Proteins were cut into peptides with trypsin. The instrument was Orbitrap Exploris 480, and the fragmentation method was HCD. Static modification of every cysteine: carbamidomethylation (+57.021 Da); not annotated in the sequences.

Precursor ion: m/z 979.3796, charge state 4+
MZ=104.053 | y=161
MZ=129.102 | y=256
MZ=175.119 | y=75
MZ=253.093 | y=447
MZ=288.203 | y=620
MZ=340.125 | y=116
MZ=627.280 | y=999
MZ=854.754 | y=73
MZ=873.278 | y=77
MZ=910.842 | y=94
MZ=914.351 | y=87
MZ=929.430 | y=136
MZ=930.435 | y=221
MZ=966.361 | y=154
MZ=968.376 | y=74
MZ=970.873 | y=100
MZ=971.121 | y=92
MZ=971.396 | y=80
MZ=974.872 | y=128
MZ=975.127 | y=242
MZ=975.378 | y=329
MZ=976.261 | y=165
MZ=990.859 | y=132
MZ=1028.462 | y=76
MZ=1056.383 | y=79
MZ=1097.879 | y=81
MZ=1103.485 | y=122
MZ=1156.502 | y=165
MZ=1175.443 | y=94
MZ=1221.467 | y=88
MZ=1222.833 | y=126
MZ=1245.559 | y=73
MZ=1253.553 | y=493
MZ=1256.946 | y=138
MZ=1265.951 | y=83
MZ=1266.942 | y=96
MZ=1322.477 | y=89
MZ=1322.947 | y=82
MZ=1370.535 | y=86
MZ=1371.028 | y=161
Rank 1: DHSSSDDESSKPCCDLCMCTASMPPQCHCADIR (good)
Calculated mass: 3913.4657 Da | Precursor error: +6.0 ppm | Matched intensity: 70% | Observed mass: 3913.489 Da | Specificity: one end was not made by the enzyme | Order not shown by the fragments: D1-H2, S4-K11, P12-L16, C19-S22, P25-D31
Assigned peaks: 175.119: y(1), 288.203: y(2), 1156.502: y(9), 1253.553: y(10), 627.280: y(10)++, 1370.535: y(22)++, 1221.467: y(31)+++, 253.093: b(2), 340.125: b(3), 1175.443: b(11), 910.842: b(16)++, 990.859: b(17)++, 1056.383: b(18)++, 1265.951: b(22)++, 1256.946: b(22)-H2O++, 1322.477: b(23)-H2O++, 1322.947: b(23)-NH3++, 974.872: precursor-H2O++++, 975.127: precursor-NH3++++, 104.053: imm(M), 975.378: precursor-NH3++++ isotope, 1371.028: y(22)++ isotope